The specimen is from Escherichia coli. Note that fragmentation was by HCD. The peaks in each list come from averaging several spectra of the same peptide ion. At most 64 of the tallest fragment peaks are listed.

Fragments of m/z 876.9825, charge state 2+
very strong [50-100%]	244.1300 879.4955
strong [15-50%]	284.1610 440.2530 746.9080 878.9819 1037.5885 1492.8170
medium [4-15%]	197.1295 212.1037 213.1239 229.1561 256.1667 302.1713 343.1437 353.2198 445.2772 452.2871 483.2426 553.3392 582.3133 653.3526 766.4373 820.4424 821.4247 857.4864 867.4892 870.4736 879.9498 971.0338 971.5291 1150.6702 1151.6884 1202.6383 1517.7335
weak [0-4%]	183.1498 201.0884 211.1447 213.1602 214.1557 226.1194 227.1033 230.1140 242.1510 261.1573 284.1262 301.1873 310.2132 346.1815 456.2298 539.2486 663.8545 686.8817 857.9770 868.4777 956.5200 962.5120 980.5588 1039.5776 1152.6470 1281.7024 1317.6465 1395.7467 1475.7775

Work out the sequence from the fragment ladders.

Precursor m/z = 876.9825, charge = 2+, neutral mass = 1751.950 Da.

y series (read from the C-terminus; start 19.018, water plus a proton):
y? 346.1815: +327.1637 = an open gap
y? 483.2426: +137.0611 = H
y? 582.3133: +99.0707 = V
y? 653.3526: +71.0393 = A
y? 766.4373: +113.0847 = L/I
y? 867.4892: +101.0519 = T
y? 980.5588: +113.0696 = L/I
y? 1037.5885: +57.0297 = G
y? 1150.6702: +113.0817 = L/I
y? 1281.7024: +131.0322 = M
y? 1395.7467: +114.0443 = N
y? 1492.8170: +97.0703 = P
The gap from the last y ion to the whole peptide (MH+) is 260.14, which corresponds to a gap (could be F + L/I, in either order)

Sequence with mass gaps: [260.14 Da]PNMLGLTLAVH[327.1637 Da]. Leu and Ile weigh the same, so both are written L.

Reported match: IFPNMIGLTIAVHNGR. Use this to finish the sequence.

IF weighs 260.152, for the gap of 260.14.
NGR weighs 327.166, for the gap of 327.1637.
Total: 1751.950 Da calculated, 1751.950 Da from the precursor.

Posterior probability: 99%
Ions assigned: 261.1573 b2, 343.1437 PNM internal, 346.1815 y3, 456.2298 PNMI internal, 483.2426 y4, 582.3133 y5, 653.3526 y6, 746.9080 y14++, 766.4373 y7, 820.4424 y15++, 867.4892 y8, 868.4777 p-NH3++, 980.5588 y9, 1037.5885 y10, 1150.6702 y11, 1151.6884 y11 M+1, 1281.7024 y12, 1395.7467 y13, 1475.7775 y14-NH3, 1492.8170 y14